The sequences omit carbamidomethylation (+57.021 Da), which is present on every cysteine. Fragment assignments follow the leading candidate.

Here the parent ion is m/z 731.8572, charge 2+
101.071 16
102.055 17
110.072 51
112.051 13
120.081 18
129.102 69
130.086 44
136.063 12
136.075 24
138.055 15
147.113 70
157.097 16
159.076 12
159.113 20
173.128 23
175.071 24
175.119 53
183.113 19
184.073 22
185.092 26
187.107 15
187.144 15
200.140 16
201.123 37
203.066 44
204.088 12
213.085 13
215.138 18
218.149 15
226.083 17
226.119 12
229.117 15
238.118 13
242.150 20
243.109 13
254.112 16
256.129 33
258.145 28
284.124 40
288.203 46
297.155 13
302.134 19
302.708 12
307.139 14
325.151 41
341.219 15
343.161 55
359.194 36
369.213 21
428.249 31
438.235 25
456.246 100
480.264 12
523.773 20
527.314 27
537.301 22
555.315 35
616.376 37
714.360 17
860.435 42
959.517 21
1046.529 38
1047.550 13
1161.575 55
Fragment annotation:
- imm(E), 102.055
- y1-H2O, 129.102
- y1-NH3, 130.086
- y1, 147.113
- a2, 175.071
- y2-H2O, 200.140
- y2-NH3, 201.123
- b2, 203.066
- y2, 218.149
- b3-H2O, 284.124
- b3, 302.134
- y8++, 480.264
- y9++, 523.773
- y5, 616.376
- y7, 860.435
- y8, 959.517
- y9, 1046.529
- y10, 1161.575
Proposed peptide: DSVDSVEDERLAK
Match probability: 0.99
Chemical formula: C59H99N17O26 | Monoisotopic mass: 1461.6947 Da | Error: +3.5 ppm | Cleavages seen: 8 of 12 | From protein: DNA replication licensing factor MCM2 (mcm-2, Q9XXI9) | Position in protein: 640-652

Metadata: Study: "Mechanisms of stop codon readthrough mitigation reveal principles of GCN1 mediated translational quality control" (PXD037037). Species listed for the study: Caenorhabditis elegans and Homo sapiens. Digestion: trypsin. Recorded with HCD fragmentation (instrument: Q Exactive HF).